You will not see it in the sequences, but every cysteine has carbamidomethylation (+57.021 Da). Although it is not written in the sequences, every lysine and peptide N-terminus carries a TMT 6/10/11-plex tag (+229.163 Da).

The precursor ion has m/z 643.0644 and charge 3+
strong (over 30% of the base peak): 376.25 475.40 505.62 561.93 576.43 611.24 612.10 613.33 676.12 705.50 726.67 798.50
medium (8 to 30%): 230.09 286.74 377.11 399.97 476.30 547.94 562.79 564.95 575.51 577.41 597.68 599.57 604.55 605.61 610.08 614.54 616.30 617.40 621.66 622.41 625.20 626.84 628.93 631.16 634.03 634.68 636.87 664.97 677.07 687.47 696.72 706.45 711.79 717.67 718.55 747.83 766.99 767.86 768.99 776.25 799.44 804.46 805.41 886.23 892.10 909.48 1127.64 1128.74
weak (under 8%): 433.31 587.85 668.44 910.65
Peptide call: VIRPEWIVESIK
Conf.: 98%
Modifications: only the fixed ones
Molecular formula: C85[13C]8H153N19[15N]2O22
Calculated monoisotopic mass: 1926.1708 Da
Error: +0.3 ppm
Intensity explained: 29%
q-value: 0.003
Protein: DNA repair protein REV1 (REV1, Q9UBZ9)
Location: 108-119
Organism: Homo sapiens
Observed mass: 1926.171 Da
Residues the ladder does not order: V1-W6, S10-I11
Assignments: 376.25 y_1; 576.43 y_3; 705.50 y_4; 804.46 y_5; 505.62 b_6++; 676.12 b_9++; 687.47 y_4-H2O; 377.11 y_1 isotope; 577.41 y_3 isotope; 706.45 y_4 isotope; 805.41 y_5 isotope

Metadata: Material from Homo sapiens was analysed. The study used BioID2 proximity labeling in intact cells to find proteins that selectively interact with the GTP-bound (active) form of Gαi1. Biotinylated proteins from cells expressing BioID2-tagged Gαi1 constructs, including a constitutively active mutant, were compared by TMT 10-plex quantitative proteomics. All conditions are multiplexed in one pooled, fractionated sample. Peptides were produced with trypsin as the protease. Instrument and fragmentation method: Orbitrap Fusion, CID. Fragment m/z values are accurate only to about 0.5.